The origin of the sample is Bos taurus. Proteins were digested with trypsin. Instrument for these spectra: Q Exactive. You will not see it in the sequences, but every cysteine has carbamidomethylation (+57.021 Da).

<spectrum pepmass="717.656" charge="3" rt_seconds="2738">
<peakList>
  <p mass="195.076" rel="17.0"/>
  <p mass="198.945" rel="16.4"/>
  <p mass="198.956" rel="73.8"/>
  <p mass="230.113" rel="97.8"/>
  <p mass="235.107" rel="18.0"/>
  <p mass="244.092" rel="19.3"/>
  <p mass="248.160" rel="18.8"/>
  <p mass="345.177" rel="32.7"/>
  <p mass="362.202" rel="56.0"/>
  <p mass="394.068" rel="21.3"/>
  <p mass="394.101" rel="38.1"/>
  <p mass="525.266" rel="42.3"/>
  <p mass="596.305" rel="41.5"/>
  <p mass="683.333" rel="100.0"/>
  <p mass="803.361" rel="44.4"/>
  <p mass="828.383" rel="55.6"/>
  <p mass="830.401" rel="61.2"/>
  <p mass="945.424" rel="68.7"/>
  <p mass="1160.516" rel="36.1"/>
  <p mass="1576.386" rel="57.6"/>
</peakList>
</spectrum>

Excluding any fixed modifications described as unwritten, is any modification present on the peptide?
No.

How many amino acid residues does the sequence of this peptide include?
The peptide has 18 residues.

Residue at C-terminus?
Lysine, symbol K.

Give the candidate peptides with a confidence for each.
TQLNQNEYSQDFSAYNTK (prob. 0.99)

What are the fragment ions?
y2+ = 248.160, y3+ = 362.202, y4+ = 525.266, y5+ = 596.305, y6+ = 683.333, y7+ = 830.401, y8+ = 945.424, y10+ = 1160.516, b2+ = 230.113, b7+ = 828.383, y3-NH3+ = 345.177, int FS = 235.107, int NE = 244.092

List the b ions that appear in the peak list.
b2 and b7.

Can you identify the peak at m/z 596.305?
m/z 596.305 = y5+; the last 5 residues (AYNTK), charge 1+.

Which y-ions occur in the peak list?
y2, y3, y4, y5, y6, y7, y8 and y10.